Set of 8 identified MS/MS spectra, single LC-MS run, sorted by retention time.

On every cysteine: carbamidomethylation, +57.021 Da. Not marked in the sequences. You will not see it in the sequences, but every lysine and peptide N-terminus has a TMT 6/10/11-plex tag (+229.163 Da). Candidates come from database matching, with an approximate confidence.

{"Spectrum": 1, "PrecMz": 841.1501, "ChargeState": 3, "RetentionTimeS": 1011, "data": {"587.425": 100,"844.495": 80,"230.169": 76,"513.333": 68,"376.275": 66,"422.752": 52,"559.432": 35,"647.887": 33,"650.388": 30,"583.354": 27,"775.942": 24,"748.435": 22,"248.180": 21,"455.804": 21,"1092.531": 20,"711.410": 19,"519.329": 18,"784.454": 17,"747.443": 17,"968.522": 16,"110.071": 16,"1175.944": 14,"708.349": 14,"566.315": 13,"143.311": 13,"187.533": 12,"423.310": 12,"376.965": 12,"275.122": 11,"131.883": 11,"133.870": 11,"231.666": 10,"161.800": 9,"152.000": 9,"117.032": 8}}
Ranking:
- KPPQQQQQQQPPHHK (0.99)
Mods: only the fixed ones
Formula: C103[13C]12H184N31[15N]3O29
Monoisotopic mass: 2520.4282 Da
Precursor neutral mass: 2520.428 Da
Assignments: {"110.071": "imm(H)", "230.169": "whole tag", "275.122": "HH internal", "376.275": "y1", "422.752": "y5 2+", "513.333": "y2", "519.329": "b5 2+", "559.432": "a1", "583.354": "b6 2+", "587.425": "b1", "650.388": "y3", "711.410": "b8 2+", "747.443": "y4", "844.495": "y5"}

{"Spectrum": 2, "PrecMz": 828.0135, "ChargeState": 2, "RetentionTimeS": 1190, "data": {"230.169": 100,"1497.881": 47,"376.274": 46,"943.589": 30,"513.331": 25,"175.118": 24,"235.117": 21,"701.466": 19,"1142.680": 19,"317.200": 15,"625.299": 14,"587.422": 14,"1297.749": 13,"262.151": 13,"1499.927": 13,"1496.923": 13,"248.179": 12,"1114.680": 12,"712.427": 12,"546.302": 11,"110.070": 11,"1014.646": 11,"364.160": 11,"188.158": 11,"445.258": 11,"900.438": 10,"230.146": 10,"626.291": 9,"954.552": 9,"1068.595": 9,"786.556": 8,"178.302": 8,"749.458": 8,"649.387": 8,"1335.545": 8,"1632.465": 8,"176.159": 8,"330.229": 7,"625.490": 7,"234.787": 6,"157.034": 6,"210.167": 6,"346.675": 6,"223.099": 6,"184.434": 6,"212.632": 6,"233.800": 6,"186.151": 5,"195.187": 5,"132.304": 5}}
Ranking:
- KNLEAQHK (0.99)
Mods: only the fixed ones
Formula: C65[13C]12H130N17[15N]3O19
Monoisotopic mass: 1654.0135 Da
Precursor neutral mass: 1654.012 Da
Assignments: {"110.070": "imm(H)", "230.169": "whole tag", "376.274": "y1", "513.331": "y2", "587.422": "b1", "701.466": "b2", "712.427": "y4", "786.556": "a3", "943.589": "b4", "954.552": "y6", "1068.595": "y7", "1142.680": "b6"}

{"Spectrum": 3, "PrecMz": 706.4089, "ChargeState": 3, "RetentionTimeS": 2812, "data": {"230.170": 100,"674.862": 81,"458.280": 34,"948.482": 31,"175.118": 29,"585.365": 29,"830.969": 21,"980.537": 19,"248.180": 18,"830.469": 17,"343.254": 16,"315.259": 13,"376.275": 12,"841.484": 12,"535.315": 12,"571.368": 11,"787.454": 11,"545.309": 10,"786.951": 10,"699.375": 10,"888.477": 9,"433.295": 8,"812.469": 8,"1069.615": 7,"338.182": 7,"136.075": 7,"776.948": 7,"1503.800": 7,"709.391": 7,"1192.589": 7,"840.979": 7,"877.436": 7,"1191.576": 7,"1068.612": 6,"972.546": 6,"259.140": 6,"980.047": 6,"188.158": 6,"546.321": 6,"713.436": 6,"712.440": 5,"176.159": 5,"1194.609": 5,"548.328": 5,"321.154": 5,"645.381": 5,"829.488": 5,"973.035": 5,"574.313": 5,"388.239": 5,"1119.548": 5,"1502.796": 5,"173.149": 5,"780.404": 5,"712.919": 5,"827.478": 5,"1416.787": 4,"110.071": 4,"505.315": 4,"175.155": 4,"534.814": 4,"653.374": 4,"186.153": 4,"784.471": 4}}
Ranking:
- IDSPGLKPASQQVYR (0.99)
Mods: only the fixed ones
Formula: C89[13C]8H159N23[15N]2O27
Monoisotopic mass: 2116.2046 Da
Precursor neutral mass: 2116.205 Da
Assignments: {"136.075": "imm(Y)", "175.118": "y1", "230.170": "whole tag", "315.259": "a1", "321.154": "y2-NH3", "338.182": "y2", "343.254": "b1", "458.280": "b2", "545.309": "b3", "585.365": "b7 2+", "653.374": "y9 2+", "699.375": "b5", "712.919": "b10 2+", "776.948": "b11 2+", "780.404": "y6", "784.471": "a6", "786.951": "y12 2+", "787.454": "y12 2+ 13C", "812.469": "b6", "830.469": "y13 2+", "830.969": "y13 2+ 13C", "840.979": "b12 2+", "841.484": "b12 2+ 13C", "948.482": "y8"}

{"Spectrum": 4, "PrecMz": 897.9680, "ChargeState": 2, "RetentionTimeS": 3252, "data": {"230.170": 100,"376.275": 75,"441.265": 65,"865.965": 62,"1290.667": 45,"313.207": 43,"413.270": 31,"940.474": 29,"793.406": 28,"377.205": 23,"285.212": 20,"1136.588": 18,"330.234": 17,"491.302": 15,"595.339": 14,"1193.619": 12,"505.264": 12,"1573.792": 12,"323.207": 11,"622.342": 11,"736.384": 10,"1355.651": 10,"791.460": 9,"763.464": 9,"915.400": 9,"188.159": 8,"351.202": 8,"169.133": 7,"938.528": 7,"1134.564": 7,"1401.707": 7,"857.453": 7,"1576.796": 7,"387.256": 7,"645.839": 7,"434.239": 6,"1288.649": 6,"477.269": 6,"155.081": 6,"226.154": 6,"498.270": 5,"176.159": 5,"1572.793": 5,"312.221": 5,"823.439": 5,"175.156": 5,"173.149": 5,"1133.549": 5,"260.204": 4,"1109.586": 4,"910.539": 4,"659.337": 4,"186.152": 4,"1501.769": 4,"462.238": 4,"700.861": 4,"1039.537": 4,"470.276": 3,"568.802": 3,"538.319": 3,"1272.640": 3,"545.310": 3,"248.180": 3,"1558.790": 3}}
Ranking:
- M(+15.99)QPGPVFGNMDK (0.99)
Mods: oxidation on M1
Formula: C73[13C]8H129N17[15N]2O22S2
Monoisotopic mass: 1793.9210 Da
Precursor neutral mass: 1793.921 Da
Assignments: {"230.170": "whole tag", "351.202": "PGPV internal", "376.275": "y1", "377.205": "b1", "441.265": "b2-CH4SO", "477.269": "a2", "491.302": "y2", "498.270": "PGPVF internal", "505.264": "b2", "538.319": "b3-CH4SO", "568.802": "y8 2+", "595.339": "b4-CH4SO", "622.342": "y3", "645.839": "y10 2+", "659.337": "b4", "700.861": "y11-H2O 2+", "736.384": "y4", "791.460": "b6-CH4SO", "793.406": "y5", "865.965": "precursor-CH4SO 2+", "938.528": "b7-CH4SO", "940.474": "y6", "1039.537": "y7", "1109.586": "b9-CH4SO", "1136.588": "y8", "1193.619": "y9", "1290.667": "y10", "1355.651": "b11-CH4SO", "1401.707": "y11-NH3"}

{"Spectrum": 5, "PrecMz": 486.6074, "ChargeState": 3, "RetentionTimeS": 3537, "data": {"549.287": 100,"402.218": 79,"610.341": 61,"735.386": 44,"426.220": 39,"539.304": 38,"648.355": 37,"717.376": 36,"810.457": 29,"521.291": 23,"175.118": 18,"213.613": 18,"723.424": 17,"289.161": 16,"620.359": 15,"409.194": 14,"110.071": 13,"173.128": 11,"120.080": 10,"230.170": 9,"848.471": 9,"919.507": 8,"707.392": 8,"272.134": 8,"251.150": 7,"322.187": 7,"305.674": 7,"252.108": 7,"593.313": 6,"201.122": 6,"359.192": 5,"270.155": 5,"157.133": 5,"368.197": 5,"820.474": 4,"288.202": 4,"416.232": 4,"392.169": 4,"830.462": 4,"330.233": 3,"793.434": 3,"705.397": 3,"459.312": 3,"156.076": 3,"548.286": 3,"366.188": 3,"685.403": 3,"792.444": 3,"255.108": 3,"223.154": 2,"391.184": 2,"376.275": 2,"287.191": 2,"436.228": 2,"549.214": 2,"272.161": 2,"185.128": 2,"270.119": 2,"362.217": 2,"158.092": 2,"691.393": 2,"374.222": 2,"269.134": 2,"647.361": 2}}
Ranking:
- GDFVSLALHNR (0.99)
Mods: only the fixed ones
Formula: C62[13C]4H105N18[15N]O18
Monoisotopic mass: 1456.7990 Da
Precursor neutral mass: 1456.800 Da
Assignments: {"110.071": "imm(H)", "120.080": "imm(F)", "157.133": "LA-CO internal", "158.092": "y1-NH3", "173.128": "SL-CO internal", "175.118": "y1", "185.128": "LA internal", "201.122": "SL internal", "213.613": "y3 2+", "223.154": "LH-CO internal", "230.170": "whole tag", "251.150": "LH internal", "252.108": "HN internal", "270.155": "y4 2+", "272.134": "y2-NH3", "272.161": "SLA internal", "287.191": "b1", "289.161": "y2", "305.674": "y5 2+", "322.187": "ALH internal", "362.217": "y6 2+", "374.222": "a2", "402.218": "b2", "409.194": "y3-NH3", "426.220": "y3", "436.228": "ALHN internal", "521.291": "a3", "539.304": "y4", "549.287": "b3", "593.313": "y5-NH3", "610.341": "y5", "620.359": "a4", "648.355": "b4", "707.392": "a5", "717.376": "b5-H2O", "723.424": "y6", "735.386": "b5", "792.444": "y7-H2O", "793.434": "y7-NH3", "810.457": "y7", "820.474": "a6", "830.462": "b6-H2O", "848.471": "b6", "919.507": "b7"}

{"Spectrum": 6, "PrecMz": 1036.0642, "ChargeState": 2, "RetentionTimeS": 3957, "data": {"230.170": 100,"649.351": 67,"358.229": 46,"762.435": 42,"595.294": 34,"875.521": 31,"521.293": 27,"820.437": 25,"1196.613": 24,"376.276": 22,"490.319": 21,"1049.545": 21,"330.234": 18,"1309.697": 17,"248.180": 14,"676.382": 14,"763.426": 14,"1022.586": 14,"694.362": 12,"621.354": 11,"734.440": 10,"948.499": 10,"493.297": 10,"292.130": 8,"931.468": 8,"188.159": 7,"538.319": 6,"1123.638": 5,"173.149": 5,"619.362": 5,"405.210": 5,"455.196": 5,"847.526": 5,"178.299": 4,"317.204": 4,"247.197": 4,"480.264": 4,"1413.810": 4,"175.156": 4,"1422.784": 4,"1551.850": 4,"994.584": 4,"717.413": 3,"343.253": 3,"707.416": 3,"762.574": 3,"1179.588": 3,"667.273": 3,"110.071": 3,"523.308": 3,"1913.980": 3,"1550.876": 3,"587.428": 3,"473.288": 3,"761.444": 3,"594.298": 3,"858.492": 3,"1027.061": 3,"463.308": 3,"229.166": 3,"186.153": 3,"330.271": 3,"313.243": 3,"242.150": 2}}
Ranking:
- QYQLLFTQGSGENK (0.99)
Mods: only the fixed ones
Formula: C87[13C]8H149N21[15N]2O28
Monoisotopic mass: 2070.1151 Da
Precursor neutral mass: 2070.114 Da
Assignments: {"230.170": "whole tag", "242.150": "QL internal", "292.130": "YQ internal", "330.234": "a1", "358.229": "b1", "376.276": "y1", "473.288": "y2-NH3", "490.319": "y2", "493.297": "a2", "521.293": "b2", "619.362": "y3", "621.354": "a3", "649.351": "b3", "676.382": "y4", "734.440": "a4", "762.435": "b4", "820.437": "y6", "847.526": "a5", "858.492": "b5-NH3", "875.521": "b5", "931.468": "y7-NH3", "948.499": "y7", "1022.586": "b6", "1027.061": "precursor-H2O 2+", "1049.545": "y8", "1123.638": "b7", "1179.588": "y9-NH3", "1196.613": "y9", "1309.697": "y10", "1422.784": "y11"}

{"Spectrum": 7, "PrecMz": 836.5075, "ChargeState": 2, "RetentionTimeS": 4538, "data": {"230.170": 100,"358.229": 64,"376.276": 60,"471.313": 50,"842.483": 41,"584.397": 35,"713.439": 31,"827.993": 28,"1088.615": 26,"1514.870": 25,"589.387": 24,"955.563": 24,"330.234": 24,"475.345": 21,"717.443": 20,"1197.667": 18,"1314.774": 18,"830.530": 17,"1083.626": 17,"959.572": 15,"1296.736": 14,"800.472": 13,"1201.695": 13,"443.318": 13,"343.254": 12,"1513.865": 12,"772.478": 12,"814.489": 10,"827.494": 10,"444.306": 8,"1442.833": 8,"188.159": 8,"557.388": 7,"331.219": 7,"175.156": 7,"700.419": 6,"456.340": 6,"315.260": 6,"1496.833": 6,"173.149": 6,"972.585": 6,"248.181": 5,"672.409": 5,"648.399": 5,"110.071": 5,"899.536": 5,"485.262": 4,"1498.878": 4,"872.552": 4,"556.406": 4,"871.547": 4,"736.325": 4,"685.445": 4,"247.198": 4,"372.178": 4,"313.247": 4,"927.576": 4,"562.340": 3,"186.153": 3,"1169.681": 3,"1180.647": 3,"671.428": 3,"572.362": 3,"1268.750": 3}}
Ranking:
- QLIEELQNVK (0.99)
Mods: only the fixed ones
Formula: C69[13C]8H132N16[15N]2O22
Monoisotopic mass: 1670.9973 Da
Precursor neutral mass: 1671.000 Da
Assignments: {"230.170": "whole tag", "330.234": "a1", "358.229": "b1", "372.178": "IEE internal", "376.276": "y1", "443.318": "a2", "471.313": "b2", "475.345": "y2", "485.262": "LIEE internal", "556.406": "a3", "572.362": "y3-NH3", "584.397": "b3", "589.387": "y3", "685.445": "a4", "700.419": "y4-NH3", "713.439": "b4", "717.443": "y4", "814.489": "a5", "827.494": "precursor-H2O 2+", "827.993": "precursor-NH3 2+", "830.530": "y5", "842.483": "b5", "927.576": "a6", "955.563": "b6", "959.572": "y6", "1083.626": "b7", "1088.615": "y7", "1180.647": "b8-NH3", "1197.667": "b8", "1201.695": "y8", "1296.736": "b9", "1314.774": "y9"}

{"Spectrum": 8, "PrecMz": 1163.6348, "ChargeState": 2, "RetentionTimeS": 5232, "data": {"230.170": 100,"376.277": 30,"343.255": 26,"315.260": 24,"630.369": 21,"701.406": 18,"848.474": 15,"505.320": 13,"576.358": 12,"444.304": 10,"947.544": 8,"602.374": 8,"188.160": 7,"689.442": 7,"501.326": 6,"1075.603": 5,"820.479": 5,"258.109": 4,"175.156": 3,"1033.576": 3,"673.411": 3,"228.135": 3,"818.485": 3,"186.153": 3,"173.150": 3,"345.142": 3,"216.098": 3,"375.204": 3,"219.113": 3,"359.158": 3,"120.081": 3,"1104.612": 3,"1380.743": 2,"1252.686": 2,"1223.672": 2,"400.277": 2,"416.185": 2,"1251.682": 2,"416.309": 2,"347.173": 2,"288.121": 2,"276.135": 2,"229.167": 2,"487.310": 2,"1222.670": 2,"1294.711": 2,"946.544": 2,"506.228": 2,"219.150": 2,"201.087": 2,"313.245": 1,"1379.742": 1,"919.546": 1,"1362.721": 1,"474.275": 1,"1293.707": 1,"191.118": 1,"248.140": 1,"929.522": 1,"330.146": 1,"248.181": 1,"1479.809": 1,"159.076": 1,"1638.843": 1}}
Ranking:
- ITGEAFVQFASQELAEK (0.99)
Mods: only the fixed ones
Formula: C100[13C]8H170N22[15N]2O32
Monoisotopic mass: 2325.2622 Da
Precursor neutral mass: 2325.255 Da
Assignments: {"120.081": "imm(F)", "159.076": "TG internal", "191.118": "AF-CO internal", "201.087": "EA internal", "216.098": "SQ internal", "219.113": "AF internal", "228.135": "VQ internal", "230.170": "whole tag", "248.140": "QF-CO internal", "258.109": "QE internal", "276.135": "QF internal", "288.121": "TGE internal", "315.260": "a1", "343.255": "b1", "345.142": "SQE internal", "347.173": "QFA internal", "359.158": "TGEA internal", "375.204": "FVQ internal", "376.277": "y1", "416.309": "a2", "444.304": "b2", "487.310": "y2-H2O", "501.326": "b3", "505.320": "y2", "576.358": "y3", "602.374": "a4", "630.369": "b4", "673.411": "a5", "689.442": "y4", "701.406": "b5", "818.485": "y5", "820.479": "a6", "848.474": "b6", "919.546": "a7", "946.544": "y6", "947.544": "b7", "1033.576": "y7", "1075.603": "b8", "1104.612": "y8", "1222.670": "b9", "1223.672": "b9 13C", "1251.682": "y9", "1252.686": "y9 13C", "1293.707": "b10", "1294.711": "b10 13C", "1362.721": "b11-H2O", "1379.742": "y10", "1380.743": "b11"}

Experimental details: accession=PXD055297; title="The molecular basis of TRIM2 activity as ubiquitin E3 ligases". Organisms in this study: Homo sapiens and Mus musculus. Sample conditions: method: TMT isobaric labelling, high pH reversed-phase fractionation, nanoLC-MS/MS DDA; fraction: fraction 3. Digested with trypsin. Fragmented by HCD.